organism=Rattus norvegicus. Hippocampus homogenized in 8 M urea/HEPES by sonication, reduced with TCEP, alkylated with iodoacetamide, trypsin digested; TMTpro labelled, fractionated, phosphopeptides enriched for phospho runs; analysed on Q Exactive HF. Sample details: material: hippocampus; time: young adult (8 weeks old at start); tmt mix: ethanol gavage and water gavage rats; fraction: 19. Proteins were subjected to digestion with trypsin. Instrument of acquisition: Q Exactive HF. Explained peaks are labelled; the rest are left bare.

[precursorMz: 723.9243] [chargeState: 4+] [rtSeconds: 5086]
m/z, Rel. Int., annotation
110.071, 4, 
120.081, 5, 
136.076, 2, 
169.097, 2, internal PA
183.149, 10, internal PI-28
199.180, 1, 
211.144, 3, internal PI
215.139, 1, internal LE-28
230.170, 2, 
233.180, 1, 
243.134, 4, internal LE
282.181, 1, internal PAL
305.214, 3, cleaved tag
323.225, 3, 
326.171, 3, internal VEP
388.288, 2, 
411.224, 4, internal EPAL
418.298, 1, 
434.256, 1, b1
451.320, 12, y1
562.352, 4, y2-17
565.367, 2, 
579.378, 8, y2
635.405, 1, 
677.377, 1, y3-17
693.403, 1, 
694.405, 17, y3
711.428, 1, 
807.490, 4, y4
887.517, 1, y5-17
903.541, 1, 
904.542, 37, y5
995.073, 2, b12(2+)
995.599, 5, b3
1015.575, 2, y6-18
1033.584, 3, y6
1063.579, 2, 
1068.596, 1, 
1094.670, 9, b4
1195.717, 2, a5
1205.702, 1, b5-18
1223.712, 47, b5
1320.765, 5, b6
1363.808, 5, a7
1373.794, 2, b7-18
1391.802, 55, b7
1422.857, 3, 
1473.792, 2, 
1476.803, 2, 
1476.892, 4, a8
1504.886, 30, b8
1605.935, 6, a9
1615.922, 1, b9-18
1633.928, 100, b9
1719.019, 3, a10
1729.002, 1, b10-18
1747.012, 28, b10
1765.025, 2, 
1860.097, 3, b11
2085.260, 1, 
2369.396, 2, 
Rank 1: [TMTpro]-EK[TMTpro]EVEPALELLEPIDQK[TMTpro] (prob. 0.99)
Theoretical neutral mass: 2891.6677 Da
Intensity explained: 91%
Bonds covered: 15 of 16
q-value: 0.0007
Source protein: Rab GDP dissociation inhibitor alpha (Gdi1, P50398)
Protein's organism: Rattus norvegicus
Cleavage: one end was not made by the enzyme